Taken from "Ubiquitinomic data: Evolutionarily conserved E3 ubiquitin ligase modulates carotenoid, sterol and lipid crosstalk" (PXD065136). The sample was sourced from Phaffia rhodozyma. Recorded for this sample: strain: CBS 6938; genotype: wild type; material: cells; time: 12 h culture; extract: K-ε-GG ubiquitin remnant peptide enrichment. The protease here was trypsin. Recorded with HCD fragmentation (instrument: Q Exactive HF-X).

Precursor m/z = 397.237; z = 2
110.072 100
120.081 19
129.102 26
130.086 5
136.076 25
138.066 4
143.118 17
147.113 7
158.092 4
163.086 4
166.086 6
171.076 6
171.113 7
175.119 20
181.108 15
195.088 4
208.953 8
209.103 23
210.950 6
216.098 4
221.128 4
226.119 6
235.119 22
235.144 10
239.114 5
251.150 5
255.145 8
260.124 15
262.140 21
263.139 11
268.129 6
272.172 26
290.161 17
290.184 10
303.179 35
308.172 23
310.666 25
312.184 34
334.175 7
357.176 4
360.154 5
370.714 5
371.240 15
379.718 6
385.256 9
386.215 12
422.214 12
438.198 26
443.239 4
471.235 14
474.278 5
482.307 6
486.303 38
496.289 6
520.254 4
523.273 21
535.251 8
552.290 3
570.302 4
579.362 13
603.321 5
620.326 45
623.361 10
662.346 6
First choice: GLHTIPR (confident)
Mods: none
Chemical formula: C35H60N12O9
Cleavages seen: 5 of 6
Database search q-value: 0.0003
Protein: HIT-like domain (A0A0F7SGT9)
Protein positions: 274-280
Species: Phaffia rhodozyma
Residues the ladder does not order: G1-L2
Explained peaks:
- 110.072: imm H
- 143.118: a2
- 158.092: y1-NH3
- 171.113: b2
- 175.119: y1
- 235.144: y4-NH3++
- 239.114: int(HT)
- 251.150: int(LH)
- 255.145: y2-NH3
- 272.172: y2
- 290.161: b3-H2O
- 303.179: y5-H2O++
- 308.172: b3
- 312.184: y5++
- 385.256: y3
- 486.303: y4
- 623.361: y5